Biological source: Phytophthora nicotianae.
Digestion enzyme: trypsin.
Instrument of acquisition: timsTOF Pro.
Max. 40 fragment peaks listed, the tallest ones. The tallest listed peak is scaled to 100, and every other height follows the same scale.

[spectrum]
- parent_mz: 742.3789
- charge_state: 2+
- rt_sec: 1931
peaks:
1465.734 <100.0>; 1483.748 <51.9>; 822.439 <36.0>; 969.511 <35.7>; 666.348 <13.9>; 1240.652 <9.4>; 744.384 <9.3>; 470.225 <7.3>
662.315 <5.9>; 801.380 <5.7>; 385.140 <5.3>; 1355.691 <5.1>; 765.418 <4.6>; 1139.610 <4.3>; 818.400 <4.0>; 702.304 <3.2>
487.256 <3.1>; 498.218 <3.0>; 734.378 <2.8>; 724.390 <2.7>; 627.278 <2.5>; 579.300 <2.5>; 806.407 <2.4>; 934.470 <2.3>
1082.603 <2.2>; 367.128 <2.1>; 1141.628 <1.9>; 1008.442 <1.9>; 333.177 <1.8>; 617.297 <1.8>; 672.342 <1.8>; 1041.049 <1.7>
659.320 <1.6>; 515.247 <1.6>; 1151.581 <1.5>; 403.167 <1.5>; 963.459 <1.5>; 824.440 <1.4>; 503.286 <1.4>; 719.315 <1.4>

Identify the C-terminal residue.
Lysine, K.

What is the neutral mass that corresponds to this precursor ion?
In daltons, 1482.743, from (m/z − 1.00728) × 2.

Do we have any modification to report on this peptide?
None.

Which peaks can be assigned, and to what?
333.177 is y3 +ADK, 503.286 is y5 +AV, 666.348 is y6 +Y, 765.418 is y7 +V, 822.439 is y8 +G, 969.511 is y9 +F, 1082.603 is y10 +L, 1139.610 is y11 +G, 1240.652 is y12 +T, 1355.691 is y13 +D, 515.247 is b5, 662.315 is b6 +F, 818.400 is b8 +GV, 1151.581 is b11 +YAV, 385.140 is b4-NH3, 498.218 is b5-NH3, 702.304 is b7-NH3, 801.380 is b8-NH3, 963.459 is b9-H2O, 487.256 is a5, 1483.748 is precursor

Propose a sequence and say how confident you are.
1. QDTGLFGVYAVADK | 99%

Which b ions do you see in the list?
b5, b6, b8 and b11.

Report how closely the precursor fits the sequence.
m/z calculated: 742.3750. Resulting error: +5.2 ppm.